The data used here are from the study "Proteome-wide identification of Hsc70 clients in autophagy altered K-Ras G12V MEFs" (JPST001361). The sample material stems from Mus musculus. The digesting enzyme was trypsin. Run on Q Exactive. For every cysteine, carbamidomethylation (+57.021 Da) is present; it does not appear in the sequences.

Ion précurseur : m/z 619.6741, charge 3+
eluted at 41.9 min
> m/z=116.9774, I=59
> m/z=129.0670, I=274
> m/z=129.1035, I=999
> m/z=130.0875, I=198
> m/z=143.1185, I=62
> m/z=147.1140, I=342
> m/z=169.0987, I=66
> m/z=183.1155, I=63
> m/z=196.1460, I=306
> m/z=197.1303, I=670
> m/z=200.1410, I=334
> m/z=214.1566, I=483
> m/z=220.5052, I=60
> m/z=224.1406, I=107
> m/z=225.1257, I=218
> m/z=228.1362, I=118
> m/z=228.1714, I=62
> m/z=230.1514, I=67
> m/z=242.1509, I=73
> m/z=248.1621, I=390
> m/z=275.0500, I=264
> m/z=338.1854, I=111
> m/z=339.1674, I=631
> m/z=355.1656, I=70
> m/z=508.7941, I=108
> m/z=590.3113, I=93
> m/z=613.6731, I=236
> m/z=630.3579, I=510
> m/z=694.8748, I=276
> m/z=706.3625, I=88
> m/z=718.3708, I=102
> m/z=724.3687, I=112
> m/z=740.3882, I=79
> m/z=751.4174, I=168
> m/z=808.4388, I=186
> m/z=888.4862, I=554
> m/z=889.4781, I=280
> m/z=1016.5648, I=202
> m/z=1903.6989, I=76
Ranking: {"QINLEGSVKGIQNDLTK": "firm"}
Theoretical neutral mass: 1856.0003 Da; Error: +0.1 ppm; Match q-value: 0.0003; Protein match: Caveolae-associated protein 2 (Cavin2, Q63918); Protein's organism: Mus musculus; Measured neutral mass: 1856.000 Da; Order not shown by the fragments: Q1-I2, G6-V8, G10-I11, N13-L15
Matched peaks:
| m/z | ion |
|---|---|
| 147.1140 | y1 +K |
| 248.1621 | y2 +T |
| 590.3113 | y5 +NDL |
| 718.3708 | y6 +Q |
| 888.4862 | y8 +GI |
| 1016.5648 | y9 +K |
| 508.7941 | y9++ |
| 630.3579 | y12++ +GSV |
| 694.8748 | y13++ +E |
| 751.4174 | y14++ +L |
| 808.4388 | y15++ +N |
| 242.1509 | b2 +QI |
| 129.1035 | y1-H2O |
| 130.0875 | y1-NH3 |
| 230.1514 | y2-H2O |
| 224.1406 | b2-H2O |
| 225.1257 | b2-NH3 |
| 338.1854 | b3-H2O |
| 339.1674 | b3-NH3 |
| 724.3687 | b7-H2O |
| 740.3882 | b14-NH3++ |
| 214.1566 | a2 |
| 613.6731 | precursor-H2O+++ |
| 200.1410 | internal IN-CO |
| 228.1362 | internal IN |
| 228.1714 | internal VK |